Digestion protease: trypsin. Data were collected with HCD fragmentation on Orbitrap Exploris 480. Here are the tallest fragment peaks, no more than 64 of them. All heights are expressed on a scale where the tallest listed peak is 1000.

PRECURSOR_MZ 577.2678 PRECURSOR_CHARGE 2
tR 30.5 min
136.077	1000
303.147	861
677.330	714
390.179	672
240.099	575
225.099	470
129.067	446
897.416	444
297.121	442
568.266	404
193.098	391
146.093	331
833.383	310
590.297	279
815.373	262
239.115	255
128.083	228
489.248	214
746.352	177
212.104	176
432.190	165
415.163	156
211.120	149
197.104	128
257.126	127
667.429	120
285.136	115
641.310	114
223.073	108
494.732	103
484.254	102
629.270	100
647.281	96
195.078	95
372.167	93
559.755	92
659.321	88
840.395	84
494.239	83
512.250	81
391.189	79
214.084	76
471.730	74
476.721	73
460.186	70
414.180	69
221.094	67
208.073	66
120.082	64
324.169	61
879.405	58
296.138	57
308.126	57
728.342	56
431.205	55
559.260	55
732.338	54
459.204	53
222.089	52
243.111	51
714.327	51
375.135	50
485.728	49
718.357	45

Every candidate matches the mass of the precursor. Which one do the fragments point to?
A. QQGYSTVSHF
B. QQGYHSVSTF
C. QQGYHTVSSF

A, that is, QQGYSTVSHF. In terms of matched b and y ions, the counts are 9 for A, 5 for B and 5 for C.

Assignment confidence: almost certain
Interpreted peaks: immonium Y at 136.077; y2 at 303.147; y6 at 677.330; y3 at 390.179; b2-NH3 at 240.099; internal-SH at 225.099; y8 at 897.416; b3-NH3 at 297.121; parent-H2O++ at 568.266; internal-GY-CO at 193.098; b8-H2O at 833.383; y5 at 590.297; b2-H2O at 239.115; y4 at 489.248; b7-H2O at 746.352; internal-SH-CO at 197.104; b2 at 257.126; y2-H2O at 285.136; b9++ at 494.732; b6-H2O at 647.281; y3-H2O at 372.167; y6-H2O at 659.321; y7 at 840.395; b4-NH3 at 460.186; internal-GY at 221.094; immonium F at 120.082; internal-VSH at 324.169; y8-H2O at 879.405; b3-H2O at 296.138; internal-GYS at 308.126; b4-H2O at 459.204; b9-H2O++ at 485.728